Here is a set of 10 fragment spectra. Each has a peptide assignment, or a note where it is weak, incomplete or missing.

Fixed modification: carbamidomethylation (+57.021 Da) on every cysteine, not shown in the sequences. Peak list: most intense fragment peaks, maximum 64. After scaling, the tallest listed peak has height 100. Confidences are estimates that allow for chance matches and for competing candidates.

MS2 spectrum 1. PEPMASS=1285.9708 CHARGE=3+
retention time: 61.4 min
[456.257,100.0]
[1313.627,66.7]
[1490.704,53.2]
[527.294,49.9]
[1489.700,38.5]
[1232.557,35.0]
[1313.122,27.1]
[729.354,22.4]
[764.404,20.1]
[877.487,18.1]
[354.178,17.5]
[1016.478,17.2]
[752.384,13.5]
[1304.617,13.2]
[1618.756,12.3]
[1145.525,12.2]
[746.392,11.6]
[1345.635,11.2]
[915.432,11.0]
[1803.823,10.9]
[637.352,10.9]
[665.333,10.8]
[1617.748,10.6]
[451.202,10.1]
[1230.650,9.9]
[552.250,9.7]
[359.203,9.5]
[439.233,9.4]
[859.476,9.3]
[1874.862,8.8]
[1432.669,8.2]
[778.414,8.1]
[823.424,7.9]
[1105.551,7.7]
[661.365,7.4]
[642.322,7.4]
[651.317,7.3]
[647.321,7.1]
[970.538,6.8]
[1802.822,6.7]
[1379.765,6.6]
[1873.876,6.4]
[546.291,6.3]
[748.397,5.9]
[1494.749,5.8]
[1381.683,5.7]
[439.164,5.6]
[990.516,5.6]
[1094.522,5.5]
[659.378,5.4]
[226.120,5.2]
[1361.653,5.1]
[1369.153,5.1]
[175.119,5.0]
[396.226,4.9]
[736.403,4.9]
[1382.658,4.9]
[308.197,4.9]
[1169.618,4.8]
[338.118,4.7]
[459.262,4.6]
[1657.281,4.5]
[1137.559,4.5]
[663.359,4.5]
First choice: no reliable match

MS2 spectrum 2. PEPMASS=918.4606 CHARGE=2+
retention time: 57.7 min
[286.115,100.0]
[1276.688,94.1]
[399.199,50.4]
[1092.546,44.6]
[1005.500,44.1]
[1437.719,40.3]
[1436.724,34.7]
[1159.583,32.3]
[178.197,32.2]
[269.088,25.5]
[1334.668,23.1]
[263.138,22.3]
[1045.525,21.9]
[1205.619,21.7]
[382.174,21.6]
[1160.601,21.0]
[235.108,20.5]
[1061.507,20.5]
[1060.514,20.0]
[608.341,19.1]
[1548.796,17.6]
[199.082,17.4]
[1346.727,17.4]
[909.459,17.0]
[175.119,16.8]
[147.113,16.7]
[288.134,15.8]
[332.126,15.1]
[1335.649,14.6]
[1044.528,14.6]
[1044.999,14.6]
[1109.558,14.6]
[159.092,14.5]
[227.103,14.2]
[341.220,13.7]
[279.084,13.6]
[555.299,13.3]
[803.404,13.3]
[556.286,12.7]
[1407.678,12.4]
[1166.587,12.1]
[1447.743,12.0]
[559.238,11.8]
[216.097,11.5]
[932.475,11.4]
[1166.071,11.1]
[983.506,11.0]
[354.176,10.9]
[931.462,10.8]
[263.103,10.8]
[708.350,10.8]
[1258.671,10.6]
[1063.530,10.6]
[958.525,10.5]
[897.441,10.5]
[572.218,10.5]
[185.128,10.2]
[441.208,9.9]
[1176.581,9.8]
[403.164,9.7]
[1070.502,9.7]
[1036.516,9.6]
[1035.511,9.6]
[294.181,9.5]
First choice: TWTLELSPELASMTTR 85%
Mods: none; Error: -3.7 ppm; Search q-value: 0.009; Residues the ladder does not order: T1-W2, P8-T15
Interpreted peaks: 1092.55: y10, 1005.50: y9, 1334.67: y12, 1205.62: y11, 1548.80: y14, 909.46: precursor-18^2, 175.12: y1, 288.13: b2, 159.09: W immonium, 1447.74: y13

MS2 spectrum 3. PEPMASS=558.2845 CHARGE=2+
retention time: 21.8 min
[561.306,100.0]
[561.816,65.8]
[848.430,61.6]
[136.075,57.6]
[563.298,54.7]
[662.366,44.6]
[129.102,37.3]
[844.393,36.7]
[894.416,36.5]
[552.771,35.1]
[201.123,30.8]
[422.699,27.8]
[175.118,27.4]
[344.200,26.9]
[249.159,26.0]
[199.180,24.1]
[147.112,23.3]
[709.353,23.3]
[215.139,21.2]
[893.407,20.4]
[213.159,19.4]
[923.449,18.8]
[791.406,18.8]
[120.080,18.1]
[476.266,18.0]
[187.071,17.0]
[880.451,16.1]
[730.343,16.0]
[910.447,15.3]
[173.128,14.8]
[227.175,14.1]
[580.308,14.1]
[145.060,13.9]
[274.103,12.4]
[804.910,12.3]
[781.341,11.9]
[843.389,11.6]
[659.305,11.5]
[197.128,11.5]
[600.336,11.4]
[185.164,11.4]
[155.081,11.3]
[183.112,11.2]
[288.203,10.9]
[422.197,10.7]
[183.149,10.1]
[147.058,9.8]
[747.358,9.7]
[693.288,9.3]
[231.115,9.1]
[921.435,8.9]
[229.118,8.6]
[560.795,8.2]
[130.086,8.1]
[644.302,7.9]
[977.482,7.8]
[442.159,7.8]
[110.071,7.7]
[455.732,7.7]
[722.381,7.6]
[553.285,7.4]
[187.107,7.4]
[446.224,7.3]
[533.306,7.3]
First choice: no peptide assigned

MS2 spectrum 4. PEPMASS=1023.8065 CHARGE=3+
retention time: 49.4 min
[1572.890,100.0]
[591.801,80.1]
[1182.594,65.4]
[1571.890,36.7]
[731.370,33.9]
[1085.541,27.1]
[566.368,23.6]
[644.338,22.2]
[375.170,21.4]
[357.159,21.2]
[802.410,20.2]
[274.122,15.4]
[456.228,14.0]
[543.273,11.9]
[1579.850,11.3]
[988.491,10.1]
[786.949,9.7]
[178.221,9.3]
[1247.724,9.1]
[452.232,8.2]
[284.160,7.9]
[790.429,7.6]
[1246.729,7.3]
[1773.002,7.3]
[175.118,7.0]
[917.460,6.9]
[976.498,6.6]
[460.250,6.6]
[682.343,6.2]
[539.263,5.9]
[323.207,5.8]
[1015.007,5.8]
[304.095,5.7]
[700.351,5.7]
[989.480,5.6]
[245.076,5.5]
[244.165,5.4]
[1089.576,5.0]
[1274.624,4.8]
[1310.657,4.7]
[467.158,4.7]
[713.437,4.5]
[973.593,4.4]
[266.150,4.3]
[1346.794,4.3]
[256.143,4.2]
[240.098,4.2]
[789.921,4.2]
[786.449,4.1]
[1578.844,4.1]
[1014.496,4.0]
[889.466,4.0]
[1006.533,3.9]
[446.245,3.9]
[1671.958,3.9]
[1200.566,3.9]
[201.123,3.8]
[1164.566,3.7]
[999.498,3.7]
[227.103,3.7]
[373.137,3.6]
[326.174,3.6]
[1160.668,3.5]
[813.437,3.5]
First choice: no peptide assigned

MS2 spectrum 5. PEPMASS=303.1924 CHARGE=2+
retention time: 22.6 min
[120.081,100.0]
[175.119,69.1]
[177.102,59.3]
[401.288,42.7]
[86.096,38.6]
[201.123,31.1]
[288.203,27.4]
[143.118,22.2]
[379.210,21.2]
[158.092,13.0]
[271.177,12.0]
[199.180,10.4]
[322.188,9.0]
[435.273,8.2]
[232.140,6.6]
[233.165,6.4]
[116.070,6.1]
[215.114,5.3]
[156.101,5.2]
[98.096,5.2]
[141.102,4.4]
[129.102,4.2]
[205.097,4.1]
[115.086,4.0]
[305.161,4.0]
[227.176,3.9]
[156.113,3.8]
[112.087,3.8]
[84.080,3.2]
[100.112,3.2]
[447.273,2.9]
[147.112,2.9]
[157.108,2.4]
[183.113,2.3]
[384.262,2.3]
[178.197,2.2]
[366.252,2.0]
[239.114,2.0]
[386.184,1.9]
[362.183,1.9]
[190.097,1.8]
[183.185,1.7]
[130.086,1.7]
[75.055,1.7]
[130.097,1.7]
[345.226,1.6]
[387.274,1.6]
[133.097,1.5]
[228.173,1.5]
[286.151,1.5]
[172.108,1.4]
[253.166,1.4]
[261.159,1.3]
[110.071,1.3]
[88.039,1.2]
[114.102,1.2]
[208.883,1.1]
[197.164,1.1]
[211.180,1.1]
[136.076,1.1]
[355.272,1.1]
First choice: unidentified

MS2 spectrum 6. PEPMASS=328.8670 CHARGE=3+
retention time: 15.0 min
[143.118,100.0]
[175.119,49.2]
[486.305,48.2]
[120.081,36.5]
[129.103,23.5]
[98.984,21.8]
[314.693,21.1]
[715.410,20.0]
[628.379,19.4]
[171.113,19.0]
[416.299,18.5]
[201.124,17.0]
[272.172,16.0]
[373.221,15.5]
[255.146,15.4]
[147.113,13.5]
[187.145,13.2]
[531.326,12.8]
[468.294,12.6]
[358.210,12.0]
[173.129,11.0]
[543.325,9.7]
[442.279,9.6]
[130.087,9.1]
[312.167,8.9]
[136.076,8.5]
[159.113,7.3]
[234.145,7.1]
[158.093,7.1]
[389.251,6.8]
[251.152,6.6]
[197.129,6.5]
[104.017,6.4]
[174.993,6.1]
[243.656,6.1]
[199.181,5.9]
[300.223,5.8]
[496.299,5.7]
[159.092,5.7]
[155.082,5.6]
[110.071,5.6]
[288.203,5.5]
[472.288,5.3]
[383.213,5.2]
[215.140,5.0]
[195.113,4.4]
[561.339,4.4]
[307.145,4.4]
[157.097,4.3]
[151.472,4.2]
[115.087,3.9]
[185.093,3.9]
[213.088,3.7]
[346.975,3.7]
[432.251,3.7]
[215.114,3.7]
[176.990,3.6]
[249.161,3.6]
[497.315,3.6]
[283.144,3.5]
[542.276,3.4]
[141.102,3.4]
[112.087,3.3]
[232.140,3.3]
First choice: VGISPDKLR 98%
Mods: none; Error: +2.8 ppm; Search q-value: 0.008; Residues the ladder does not order: V1-G2
Interpreted peaks: 175.12: y1, 129.10: a2, 314.69: y5^2, 715.41: y6, 628.38: y5, 416.30: y3, 531.33: y4, 358.21: y6^2, 158.09: y1-17, 288.20: y2, 157.10: b2, 112.09: R-17 immonium

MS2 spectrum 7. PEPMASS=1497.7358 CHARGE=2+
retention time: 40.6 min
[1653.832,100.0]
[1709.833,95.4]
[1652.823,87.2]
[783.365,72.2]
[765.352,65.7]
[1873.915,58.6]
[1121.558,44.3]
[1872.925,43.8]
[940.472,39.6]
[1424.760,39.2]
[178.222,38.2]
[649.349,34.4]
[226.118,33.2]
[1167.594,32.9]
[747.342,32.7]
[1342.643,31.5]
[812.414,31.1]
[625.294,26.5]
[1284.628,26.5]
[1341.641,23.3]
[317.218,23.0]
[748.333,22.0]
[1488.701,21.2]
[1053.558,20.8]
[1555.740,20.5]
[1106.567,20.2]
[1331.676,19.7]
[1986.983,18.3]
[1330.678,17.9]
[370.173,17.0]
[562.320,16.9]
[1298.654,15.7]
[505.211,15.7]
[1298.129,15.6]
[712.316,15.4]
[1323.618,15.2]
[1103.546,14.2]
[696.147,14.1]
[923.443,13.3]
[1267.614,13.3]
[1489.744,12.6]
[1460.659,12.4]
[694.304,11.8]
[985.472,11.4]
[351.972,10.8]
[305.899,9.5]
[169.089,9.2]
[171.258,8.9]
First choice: no reliable match

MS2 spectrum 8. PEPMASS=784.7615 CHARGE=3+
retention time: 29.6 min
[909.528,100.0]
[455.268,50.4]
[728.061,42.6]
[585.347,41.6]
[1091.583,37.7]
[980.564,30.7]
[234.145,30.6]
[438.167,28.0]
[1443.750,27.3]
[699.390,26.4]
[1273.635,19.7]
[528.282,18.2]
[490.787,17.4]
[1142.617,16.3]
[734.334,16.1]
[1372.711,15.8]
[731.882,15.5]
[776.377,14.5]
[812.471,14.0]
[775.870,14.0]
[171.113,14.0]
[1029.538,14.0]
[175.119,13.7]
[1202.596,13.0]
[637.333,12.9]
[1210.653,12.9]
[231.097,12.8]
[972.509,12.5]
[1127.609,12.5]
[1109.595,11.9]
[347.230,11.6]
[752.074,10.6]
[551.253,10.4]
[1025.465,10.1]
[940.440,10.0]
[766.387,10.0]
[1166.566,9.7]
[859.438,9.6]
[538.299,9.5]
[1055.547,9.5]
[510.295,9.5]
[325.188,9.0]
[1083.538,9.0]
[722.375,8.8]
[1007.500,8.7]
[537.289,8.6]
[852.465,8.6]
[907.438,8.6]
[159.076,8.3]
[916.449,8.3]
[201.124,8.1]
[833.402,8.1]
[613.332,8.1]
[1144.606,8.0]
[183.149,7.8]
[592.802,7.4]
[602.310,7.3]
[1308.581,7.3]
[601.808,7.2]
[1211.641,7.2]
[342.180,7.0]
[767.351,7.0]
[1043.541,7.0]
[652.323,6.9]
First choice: unknown

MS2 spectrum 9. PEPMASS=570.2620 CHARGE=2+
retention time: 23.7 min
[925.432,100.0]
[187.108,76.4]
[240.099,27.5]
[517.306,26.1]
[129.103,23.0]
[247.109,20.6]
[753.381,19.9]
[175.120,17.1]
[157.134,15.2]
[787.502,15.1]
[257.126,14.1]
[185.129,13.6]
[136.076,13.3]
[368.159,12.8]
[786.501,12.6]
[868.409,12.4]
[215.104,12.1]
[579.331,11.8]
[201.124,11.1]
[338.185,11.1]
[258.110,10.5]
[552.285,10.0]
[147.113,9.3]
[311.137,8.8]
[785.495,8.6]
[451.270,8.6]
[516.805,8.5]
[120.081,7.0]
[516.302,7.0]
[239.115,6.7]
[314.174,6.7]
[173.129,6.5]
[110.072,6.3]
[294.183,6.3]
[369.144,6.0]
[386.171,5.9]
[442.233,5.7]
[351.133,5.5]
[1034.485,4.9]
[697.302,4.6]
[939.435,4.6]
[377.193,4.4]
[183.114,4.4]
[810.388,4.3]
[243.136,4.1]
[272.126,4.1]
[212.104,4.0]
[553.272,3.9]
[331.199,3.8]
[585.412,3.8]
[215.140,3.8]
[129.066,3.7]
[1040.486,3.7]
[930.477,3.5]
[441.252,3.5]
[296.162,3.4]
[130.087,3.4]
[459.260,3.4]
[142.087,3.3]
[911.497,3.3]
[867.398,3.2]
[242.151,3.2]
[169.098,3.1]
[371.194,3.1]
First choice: no reliable match

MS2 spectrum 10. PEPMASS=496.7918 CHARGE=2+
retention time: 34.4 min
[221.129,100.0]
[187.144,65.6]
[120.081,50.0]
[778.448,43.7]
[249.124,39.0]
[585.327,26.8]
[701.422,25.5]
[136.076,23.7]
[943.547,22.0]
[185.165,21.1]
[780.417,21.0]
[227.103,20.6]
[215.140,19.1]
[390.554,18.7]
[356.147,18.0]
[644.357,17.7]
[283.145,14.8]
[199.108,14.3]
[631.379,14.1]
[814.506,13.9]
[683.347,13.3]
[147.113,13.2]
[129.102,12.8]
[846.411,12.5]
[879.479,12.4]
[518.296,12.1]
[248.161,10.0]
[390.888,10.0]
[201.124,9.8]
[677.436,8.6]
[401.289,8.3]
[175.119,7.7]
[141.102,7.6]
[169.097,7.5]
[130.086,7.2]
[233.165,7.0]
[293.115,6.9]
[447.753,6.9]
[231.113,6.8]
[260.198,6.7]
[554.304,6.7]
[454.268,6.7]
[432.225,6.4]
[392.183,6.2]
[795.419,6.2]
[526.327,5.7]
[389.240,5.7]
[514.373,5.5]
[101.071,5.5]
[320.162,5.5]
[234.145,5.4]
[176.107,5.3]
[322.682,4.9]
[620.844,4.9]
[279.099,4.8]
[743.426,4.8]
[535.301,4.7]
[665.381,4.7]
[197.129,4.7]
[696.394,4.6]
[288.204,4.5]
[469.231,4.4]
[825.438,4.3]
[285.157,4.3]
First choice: no confident match

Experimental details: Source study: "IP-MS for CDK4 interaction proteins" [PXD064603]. This one is from Homo sapiens. Experimental condition: strain: HEK-293T; material: cells; genotype: Flag empty vector; treatment: anti-Flag immunoprecipitation; time: 48 h after transfection; extract: Flag M2-agarose pull-down, SDS-PAGE. Cleaved with trypsin. The instrument in this experiment was Orbitrap Fusion Lumos; ions were fragmented by HCD.